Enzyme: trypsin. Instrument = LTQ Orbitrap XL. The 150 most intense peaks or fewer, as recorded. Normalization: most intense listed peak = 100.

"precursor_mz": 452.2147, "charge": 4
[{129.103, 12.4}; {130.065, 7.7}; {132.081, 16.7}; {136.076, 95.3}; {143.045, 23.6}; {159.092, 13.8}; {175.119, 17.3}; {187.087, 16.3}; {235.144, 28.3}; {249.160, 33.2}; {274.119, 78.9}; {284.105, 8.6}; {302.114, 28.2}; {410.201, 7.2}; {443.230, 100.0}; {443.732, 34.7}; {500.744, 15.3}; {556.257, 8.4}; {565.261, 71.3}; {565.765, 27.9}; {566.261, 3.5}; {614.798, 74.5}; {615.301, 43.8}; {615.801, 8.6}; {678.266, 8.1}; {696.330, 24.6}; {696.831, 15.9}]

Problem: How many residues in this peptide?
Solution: 14 residues in total.

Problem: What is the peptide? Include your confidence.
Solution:
1) DWLYVEDHC(+57.02)SGIRR - 99%

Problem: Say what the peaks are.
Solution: 136.076 (immonium Y), 159.092 (immonium W), 175.119 (y1), 274.119 (a2), 284.105 (b2-H2O), 302.114 (b2), 410.201 (y10+++), 443.230 (y7++), 443.732 (y7++ 13C), 500.744 (y8++), 556.257 (y9-H2O++), 565.261 (y9++), 565.765 (y9++ 13C), 614.798 (y10++), 615.301 (y10++ 13C), 615.801 (y10++ 13C2), 696.330 (y11++), 696.831 (y11++ 13C)

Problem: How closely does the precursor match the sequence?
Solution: The m/z calculates to 452.2152, so the error is -1.0 ppm.

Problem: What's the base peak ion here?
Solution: That's y7++ at m/z 443.230, in other words the last 7 residues (HCSGIRR), charge 2+.